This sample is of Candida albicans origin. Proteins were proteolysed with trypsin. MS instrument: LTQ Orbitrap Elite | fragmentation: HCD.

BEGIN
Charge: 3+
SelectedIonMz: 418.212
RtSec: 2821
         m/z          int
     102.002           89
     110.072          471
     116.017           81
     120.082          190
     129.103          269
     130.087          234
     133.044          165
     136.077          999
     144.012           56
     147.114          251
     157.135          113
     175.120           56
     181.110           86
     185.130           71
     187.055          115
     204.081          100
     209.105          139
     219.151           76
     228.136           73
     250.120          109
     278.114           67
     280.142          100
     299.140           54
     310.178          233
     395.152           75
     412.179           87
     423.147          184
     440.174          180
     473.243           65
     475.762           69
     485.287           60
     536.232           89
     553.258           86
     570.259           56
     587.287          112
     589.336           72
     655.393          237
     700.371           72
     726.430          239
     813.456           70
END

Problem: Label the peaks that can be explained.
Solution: 147.114: y1 +K | 310.178: y2 +Y | 473.243: y3 +Y | 587.287: y4 +N | 700.371: y5 +I | 813.456: y6 +L | 475.762: y7^2 +H | 440.174: b4 | 553.258: b5 +L | 129.103: y1-H2O | 130.087: y1-NH3 | 570.259: y4-NH3 | 133.044: a1 | 204.081: a2 | 412.179: a4 | 181.110: internal AH-CO | 209.105: internal AH | 228.136: internal IN | 250.120: internal NY-CO | 278.114: internal NY | 280.142: internal AAH | 110.072: imm(H) | 136.077: imm(Y)

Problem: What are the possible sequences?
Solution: C(cam)AAHLINYYK - 99%

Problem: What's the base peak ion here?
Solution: The identity of the m/z 136.077 peak is imm(Y): the immonium ion of tyrosine.